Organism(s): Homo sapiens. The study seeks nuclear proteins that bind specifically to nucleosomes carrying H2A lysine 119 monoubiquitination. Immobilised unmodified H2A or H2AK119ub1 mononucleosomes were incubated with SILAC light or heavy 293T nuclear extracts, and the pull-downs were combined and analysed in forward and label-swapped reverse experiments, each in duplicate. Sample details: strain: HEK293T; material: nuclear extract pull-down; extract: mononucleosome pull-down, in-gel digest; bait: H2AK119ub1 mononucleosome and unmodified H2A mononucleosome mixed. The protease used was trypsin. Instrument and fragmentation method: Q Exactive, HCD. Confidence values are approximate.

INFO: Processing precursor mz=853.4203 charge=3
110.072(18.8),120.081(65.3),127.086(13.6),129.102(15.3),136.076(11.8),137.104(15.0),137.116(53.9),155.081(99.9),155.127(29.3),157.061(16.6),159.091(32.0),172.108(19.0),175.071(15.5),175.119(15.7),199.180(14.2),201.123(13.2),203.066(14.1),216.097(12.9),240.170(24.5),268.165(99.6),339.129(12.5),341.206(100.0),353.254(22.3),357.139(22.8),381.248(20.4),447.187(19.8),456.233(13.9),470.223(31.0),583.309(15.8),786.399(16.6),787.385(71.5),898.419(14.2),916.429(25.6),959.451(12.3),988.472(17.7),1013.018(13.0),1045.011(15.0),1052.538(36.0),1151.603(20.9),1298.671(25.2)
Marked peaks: 155.127 (y1 +K(+8.01)) | 341.206 (y2 +W) | 456.233 (y3 +D) | 787.385 (y6 +PSF) | 916.429 (y7 +E) | 1052.538 (y8 +K(+8.01)) | 1151.603 (y9 +V) | 1298.671 (y10 +F) | 988.472 (y16^2+) | 1045.011 (y17^2+ +L) | 203.066 (b2 +SD) | 357.139 (b4 +PG) | 470.223 (b5 +L) | 583.309 (b6 +L) | 137.116 (y1-H2O) | 898.419 (y7-H2O) | 1013.018 (y17-CH4SO^2+) | 339.129 (b4-H2O) | 175.071 (a2) | 127.086 (int PG-CO) | 155.081 (int PG) | 216.097 (int TN) | 268.165 (int PGL) | 381.248 (int PGLL) | 447.187 (int PSFD) | 120.081 (F immonium) | 159.091 (W immonium)
Peptide candidates:
#1 SDPGLLTNTM(+15.99)DVFVK(+8.01)EPSFDWK(+8.01) - 99%
Molecular formula: C103[13C]12H172N22[15N]4O37S
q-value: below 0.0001
Protein match: DNA-dependent protein kinase catalytic subunit (PRKDC, P78527)
Protein positions: 3993-4014
Precursor neutral mass: 2557.239 Da
Stretches of unproven order: S1-D2, P3-G4, T7-V12, P17-F19